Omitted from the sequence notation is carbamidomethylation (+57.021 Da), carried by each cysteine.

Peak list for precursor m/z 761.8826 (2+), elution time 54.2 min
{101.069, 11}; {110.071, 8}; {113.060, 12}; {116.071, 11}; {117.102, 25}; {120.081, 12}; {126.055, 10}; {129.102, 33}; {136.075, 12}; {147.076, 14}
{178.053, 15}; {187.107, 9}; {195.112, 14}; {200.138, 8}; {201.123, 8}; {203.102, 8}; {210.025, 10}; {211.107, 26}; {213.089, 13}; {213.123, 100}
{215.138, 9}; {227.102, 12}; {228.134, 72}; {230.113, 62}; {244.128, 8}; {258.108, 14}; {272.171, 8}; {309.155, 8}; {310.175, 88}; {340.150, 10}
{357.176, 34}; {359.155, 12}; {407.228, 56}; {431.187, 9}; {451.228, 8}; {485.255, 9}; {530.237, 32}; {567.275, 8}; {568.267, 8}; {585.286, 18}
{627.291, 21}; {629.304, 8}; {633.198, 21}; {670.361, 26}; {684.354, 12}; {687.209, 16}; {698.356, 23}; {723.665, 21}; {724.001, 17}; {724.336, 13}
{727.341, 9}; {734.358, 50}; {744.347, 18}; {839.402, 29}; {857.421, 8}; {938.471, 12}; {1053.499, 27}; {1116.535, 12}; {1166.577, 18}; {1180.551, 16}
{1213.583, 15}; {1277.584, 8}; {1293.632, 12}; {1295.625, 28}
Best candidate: VQELDVKCSGPPPP
How sure: confident, 99%
Other possibilities: -
Elemental formula: C66H107N17O22S
Calculated mass: 1521.7497 Da
Error: +0.6 ppm
Matched intensity: 52%
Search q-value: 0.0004
Measured neutral mass: 1521.751 Da
Peak labels: {"y(1)": 116.07, "y(2)": 213.12, "y(3)": 310.18, "y(4)": 407.23, "y(8)": 839.40, "y(9)": 938.47, "y(10)": 1053.50, "y(11)": 1166.58, "y(12)": 1295.63, "b(2)": 228.13, "b(3)": 357.18, "b(5)": 585.29, "b(6)": 684.35, "b(10)": 1116.54, "b(11)": 1213.58, "y(2)-H2O": 195.11, "b(2)-NH3": 211.11, "b(3)-NH3": 340.15, "b(5)-H2O": 567.28, "a(2)": 200.14, "QE-CO internal": 230.11, "QE internal": 258.11}

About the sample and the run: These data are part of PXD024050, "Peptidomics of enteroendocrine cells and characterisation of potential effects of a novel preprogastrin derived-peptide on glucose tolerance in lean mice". The origin of the sample is Mus musculus. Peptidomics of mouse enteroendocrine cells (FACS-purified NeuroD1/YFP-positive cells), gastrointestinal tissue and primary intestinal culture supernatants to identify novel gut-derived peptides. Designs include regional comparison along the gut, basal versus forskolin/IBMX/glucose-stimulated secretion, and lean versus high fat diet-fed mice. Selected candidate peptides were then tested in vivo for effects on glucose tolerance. Digestion: none; peptides measured without protease treatment. The peptides were measured on Q Exactive.